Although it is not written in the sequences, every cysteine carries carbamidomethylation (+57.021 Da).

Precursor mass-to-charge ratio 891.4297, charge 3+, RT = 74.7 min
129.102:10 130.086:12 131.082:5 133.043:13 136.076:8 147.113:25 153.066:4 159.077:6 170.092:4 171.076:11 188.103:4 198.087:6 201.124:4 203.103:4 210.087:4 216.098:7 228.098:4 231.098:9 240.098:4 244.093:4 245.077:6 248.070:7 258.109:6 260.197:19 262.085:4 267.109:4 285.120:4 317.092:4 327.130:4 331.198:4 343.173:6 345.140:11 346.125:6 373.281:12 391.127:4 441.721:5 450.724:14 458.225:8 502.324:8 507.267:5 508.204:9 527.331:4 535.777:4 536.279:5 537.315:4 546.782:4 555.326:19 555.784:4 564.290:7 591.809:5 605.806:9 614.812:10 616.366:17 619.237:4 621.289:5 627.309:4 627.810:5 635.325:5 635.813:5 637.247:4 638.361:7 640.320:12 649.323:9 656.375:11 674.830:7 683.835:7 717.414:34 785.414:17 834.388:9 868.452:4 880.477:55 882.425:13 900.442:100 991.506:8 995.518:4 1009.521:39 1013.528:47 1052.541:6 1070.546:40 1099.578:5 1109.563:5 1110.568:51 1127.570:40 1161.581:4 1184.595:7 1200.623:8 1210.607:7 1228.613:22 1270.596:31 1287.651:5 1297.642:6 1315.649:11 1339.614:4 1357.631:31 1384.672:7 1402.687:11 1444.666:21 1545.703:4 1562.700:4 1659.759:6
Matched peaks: y1 +K 147.113, y2 +I 260.197, y3 +I 373.281, y4 +E 502.324, y5 +N 616.366, y6 +T 717.414, y7 +Y 880.477, y8 +E 1009.521, y9 +T 1110.568, y9 2+ 555.784, y10 +C 1270.596, y11 +S 1357.631, y12 +S 1444.666, y13 +T 1545.703, y15 +GG 1659.759, b3 +EGR 343.173, b5 +VL 555.326, b6 +T 656.375, b7 +E 785.414, b8 +D 900.442, b8 2+ 450.724, b9 +L 1013.528, b9 2+ 507.267, b10 +G 1070.546, b10 2+ 535.777, b11 +G 1127.570, b11 2+ 564.290, b12 +T 1228.613, b12 2+ 614.812, b13 +S 1315.649, b14 +S 1402.687, b15 +C 1562.700, y1-H2O 129.102, y1-NH3 130.086, y8-H2O 991.506, y9-H2O 2+ 546.782, y11-H2O 1339.614, b5-H2O 537.315, b6-H2O 638.361, b8-H2O 882.425, b8-H2O 2+ 441.721, b9-H2O 995.518, b10-H2O 1052.541, b11-H2O 1109.563, b12-H2O 1210.607, b12-H2O 2+ 605.806, b13-H2O 1297.642, b13-H2O 2+ 649.323, b14-H2O 1384.672, a2 159.077, a5 527.331, a11 1099.578, a12 1200.623, a13 1287.651, int(TN-CO) 188.103, int(TN-H2O) 198.087, int(TE-CO) 203.103, int(TN) 216.098, int(TE) 231.098, int(NE) 244.093, int(ED) 245.077, int(SC) 248.070, int(CT) 262.085, int(TNE-H2O) 327.130, int(TNE) 345.140, int(TED) 346.125, int(CTE) 391.127, int(TNEI) 458.225, int(EYTN) 508.204, immonium C(cam) 133.043, immonium Y 136.076, b10 2+ M+1 536.279
Peptide candidates:
- EGRVLTEDLGGTSSCTEYTNEIIK, 99%
Molecular formula: C111H182N30O44S | Error: +1.0 ppm | Share of listed intensity explained: 87% | Backbone bonds with an ion: 20 of 23 | Protein match: Isocitrate dehydrogenase [NAD] subunit, mitochondrial (LOC113493780, A0A7E5VH01) | Residues: 363-386 | Protein's organism: Trichoplusia ni | Residues the ladder does not order: E1-R3, V4-L5

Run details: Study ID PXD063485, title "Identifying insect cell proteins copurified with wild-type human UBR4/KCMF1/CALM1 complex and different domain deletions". The sample was prepared from Trichoplusia ni. Conditions of this sample: strain: High Five cells; material: purified recombinant human UBR4/KCMF1/CALM1 complex with copurified insect proteins; extract: HisTrap affinity and size-exclusion purification. Proteins were digested with trypsin. For these measurements the instrument was Orbitrap Exploris 480 and fragmentation was done by HCD.